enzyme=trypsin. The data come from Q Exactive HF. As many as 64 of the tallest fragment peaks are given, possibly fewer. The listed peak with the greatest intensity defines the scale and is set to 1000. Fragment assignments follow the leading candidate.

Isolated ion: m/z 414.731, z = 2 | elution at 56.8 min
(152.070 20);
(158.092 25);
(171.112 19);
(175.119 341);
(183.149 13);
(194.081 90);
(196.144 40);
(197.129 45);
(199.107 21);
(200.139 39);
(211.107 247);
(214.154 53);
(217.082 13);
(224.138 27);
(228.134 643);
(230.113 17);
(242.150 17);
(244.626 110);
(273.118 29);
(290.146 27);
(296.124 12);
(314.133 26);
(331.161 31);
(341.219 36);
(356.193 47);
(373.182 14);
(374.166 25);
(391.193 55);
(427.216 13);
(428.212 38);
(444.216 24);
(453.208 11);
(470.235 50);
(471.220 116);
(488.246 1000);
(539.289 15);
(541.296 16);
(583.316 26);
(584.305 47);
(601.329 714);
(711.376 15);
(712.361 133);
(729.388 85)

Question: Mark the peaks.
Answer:
* 158.092 = y1-NH3
* 171.112 = internal PT-CO
* 175.119 = y1
* 199.107 = internal PT
* 200.139 = a2
* 211.107 = b2-NH3
* 214.154 = internal QL-CO
* 217.082 = internal TD
* 228.134 = b2
* 242.150 = internal QL
* 244.626 = y4++
* 273.118 = y2-NH3
* 290.146 = y2
* 296.124 = internal PTD-H2O
* 314.133 = internal PTD
* 341.219 = b3
* 356.193 = y6-H2O++
* 373.182 = y3-H2O
* 374.166 = y3-NH3
* 391.193 = y3
* 427.216 = internal LPTD
* 470.235 = y4-H2O
* 471.220 = y4-NH3
* 488.246 = y4
* 583.316 = y5-H2O
* 584.305 = y5-NH3
* 601.329 = y5
* 711.376 = y6-H2O
* 712.361 = y6-NH3
* 729.388 = y6

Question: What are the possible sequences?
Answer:
1) VQLPTDR (almost certain)

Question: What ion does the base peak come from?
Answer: mz=488.246; ion=y4; description=the last 4 residues (PTDR), charge 1+

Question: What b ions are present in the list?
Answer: b2 and b3.

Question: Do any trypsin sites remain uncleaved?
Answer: No site was missed.